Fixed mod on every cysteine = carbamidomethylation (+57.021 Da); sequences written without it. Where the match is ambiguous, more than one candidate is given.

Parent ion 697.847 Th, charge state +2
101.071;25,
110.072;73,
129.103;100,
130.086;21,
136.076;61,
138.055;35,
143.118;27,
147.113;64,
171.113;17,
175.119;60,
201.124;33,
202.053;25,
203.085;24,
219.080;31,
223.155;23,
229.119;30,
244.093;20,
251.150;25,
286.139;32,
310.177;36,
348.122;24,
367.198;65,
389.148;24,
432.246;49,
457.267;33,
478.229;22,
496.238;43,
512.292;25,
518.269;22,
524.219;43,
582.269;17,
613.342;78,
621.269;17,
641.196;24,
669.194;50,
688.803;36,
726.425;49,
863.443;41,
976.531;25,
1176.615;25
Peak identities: 129.103: y1-H2O | 147.113: y1 | 863.443: y8 | 219.080: b2 | 1176.615: y11 | 976.531: y9 | 101.071: immonium Q | 348.122: b3 | 130.086: y1-NH3
Rank 1: AM[+15.9949]EALSATE[+14.0157]QSVK
Probability: 0.35
Lower-ranked matches: something else - 0.65

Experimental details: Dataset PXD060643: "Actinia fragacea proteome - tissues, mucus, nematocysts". The sample is from Actinia fragacea. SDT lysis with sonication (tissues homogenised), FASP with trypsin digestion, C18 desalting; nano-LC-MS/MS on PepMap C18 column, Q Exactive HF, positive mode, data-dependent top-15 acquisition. Sample details: extract: SDT buffer protein extract, trypsin digest. The peptides come from proteins digested with trypsin. The instrument was Q Exactive HF, and the fragmentation method was HCD.